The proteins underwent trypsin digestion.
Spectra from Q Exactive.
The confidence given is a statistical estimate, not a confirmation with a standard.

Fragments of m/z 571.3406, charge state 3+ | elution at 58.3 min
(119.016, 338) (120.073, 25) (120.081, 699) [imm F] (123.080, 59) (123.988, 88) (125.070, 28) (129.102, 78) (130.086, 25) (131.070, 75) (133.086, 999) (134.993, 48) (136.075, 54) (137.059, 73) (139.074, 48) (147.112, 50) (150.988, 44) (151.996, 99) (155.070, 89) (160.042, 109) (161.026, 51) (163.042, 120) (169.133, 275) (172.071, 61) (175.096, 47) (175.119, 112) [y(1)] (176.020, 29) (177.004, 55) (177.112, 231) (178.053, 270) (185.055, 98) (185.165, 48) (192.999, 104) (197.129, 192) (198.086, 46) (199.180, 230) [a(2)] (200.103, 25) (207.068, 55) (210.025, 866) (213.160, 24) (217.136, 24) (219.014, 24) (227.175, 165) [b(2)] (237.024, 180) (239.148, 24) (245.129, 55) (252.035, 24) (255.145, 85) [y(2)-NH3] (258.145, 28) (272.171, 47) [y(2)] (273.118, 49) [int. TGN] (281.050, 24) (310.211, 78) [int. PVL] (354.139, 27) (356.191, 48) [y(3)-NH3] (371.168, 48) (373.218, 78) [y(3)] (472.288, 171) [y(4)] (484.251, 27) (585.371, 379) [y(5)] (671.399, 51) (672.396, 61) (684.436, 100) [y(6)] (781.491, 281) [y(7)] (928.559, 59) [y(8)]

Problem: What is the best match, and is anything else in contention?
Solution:
1. LLITGNTAFPVLVTPR	99%